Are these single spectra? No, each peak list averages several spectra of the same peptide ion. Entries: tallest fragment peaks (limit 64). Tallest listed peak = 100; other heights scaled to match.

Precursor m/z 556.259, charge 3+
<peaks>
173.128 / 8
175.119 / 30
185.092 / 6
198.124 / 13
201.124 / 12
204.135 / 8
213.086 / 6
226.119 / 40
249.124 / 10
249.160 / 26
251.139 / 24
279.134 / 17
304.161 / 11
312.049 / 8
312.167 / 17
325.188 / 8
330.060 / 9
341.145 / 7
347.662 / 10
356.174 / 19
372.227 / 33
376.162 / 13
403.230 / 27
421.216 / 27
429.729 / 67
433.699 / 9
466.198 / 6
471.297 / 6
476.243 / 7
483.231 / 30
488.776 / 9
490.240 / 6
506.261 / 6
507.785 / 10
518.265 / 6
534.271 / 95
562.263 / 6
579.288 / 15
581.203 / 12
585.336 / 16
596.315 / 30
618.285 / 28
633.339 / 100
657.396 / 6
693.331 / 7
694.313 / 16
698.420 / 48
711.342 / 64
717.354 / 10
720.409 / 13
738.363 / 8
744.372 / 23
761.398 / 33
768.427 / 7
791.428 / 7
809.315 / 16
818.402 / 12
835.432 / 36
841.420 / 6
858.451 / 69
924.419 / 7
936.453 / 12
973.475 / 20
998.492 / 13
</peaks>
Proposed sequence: S(ph)KNNGIDPQVMVER (very strong)
Chemical formula: C65H112N21O26PS; Monoisotopic mass: 1665.7546 Da; Share of listed intensity explained: 62%; Bonds covered: 9 of 13; Source protein: Leucine--tRNA ligase (leuS, P07813); Protein's organism: Escherichia coli; Order not shown by the fragments: S1-G5
Explained peaks: 633.339: y5+ | 534.271: y4+ | 858.451: y7+ | 429.729: y7++ | 711.342: b7-H3PO4+ | 226.119: int. PQ | 761.398: y6+ | 483.231: b5-H3PO4+ | 596.315: b6-H3PO4+ | 175.119: y1+ | 421.216: y7-NH3++ | 403.230: y3+ | 744.372: y6-NH3+ | 973.475: y8+ | 356.174: b7-H3PO4++ | 312.167: b3-H3PO4+ | 809.315: b7+ | 198.124: b2-H3PO4+ | 581.203: b5+ | 936.453: b9-H3PO4+ | 304.161: y2+ | 325.188: int. PQV | 341.145: int. DPQ | 518.265: b10-H3PO4++ | 213.086: int. DP | 841.420: y7-NH3+ | 185.092: int. DP-CO

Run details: The specimen is from Escherichia coli. Fragmentation type: HCD.